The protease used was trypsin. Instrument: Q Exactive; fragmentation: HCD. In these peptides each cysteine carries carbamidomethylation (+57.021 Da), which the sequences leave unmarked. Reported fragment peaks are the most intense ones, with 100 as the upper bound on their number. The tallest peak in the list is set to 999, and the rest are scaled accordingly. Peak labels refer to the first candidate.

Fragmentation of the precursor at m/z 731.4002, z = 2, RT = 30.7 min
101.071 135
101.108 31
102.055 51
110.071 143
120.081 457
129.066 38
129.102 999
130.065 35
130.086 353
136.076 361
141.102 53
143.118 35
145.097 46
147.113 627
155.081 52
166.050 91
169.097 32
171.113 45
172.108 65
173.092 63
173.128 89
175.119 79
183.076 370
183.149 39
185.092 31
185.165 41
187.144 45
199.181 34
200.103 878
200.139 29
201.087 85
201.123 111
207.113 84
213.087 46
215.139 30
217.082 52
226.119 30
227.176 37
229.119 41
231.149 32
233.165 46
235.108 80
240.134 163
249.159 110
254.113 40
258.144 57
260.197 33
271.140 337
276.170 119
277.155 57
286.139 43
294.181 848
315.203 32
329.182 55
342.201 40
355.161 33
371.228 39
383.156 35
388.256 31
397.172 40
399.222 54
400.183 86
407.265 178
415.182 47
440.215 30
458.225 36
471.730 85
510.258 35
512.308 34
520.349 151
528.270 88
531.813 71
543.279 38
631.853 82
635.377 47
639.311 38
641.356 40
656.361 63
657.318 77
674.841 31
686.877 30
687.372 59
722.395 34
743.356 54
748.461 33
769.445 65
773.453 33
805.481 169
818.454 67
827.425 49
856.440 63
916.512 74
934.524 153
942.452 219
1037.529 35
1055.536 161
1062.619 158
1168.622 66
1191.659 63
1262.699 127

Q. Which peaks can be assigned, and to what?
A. 147.113 (y(1) +K), 294.181 (y(2) +F), 407.265 (y(3) +I), 520.349 (y(4) +I), 635.377 (y(5) +D), 748.461 (y(6) +L), 805.481 (y(7) +G), 934.524 (y(8) +E), 1062.619 (y(9) +K), 531.813 (y(9)^2+), 1191.659 (y(10) +E), 1262.699 (y(11) +A), 631.853 (y(11)^2+), 200.103 (b(2) +AQ), 271.140 (b(3) +A), 400.183 (b(4) +E), 657.318 (b(6) +KE), 827.425 (b(8) +GL), 942.452 (b(9) +D), 471.730 (b(9)^2+), 1055.536 (b(10) +I), 1168.622 (b(11) +I), 129.102 (y(1)-18), 130.086 (y(1)-17), 276.170 (y(2)-18), 277.155 (y(2)-17), 916.512 (y(8)-18), 686.877 (y(12)-18^2+), 687.372 (y(12)-17^2+), 183.076 (b(2)-17), 254.113 (b(3)-17), 383.156 (b(4)-17), 639.311 (b(6)-18), 1037.529 (b(10)-18), 172.108 (a(2)), 722.395 (precursor-18^2+), 143.118 (int(GL-28)), 171.113 (int(GL)), 173.092 (int(AE-28)), 199.181 (int(II-28)), 201.087 (int(AE)), 201.123 (int(LD-28)), 227.176 (int(II)), 229.119 (int(LD)), 240.134 (int(EK-18)), 258.144 (int(EK)), 286.139 (int(GLD)), 329.182 (int(AEK)), 342.201 (int(LDI)), 399.222 (int(GLDI)), 415.182 (int(EGLD)), 458.225 (int(AEKE)), 101.071 (immonium Q), 101.108 (immonium K), 102.055 (immonium E), 120.081 (immonium F)

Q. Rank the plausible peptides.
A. {"AQAEKEGLDIIFK": "99%"}

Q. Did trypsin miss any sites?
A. 1 (after K5).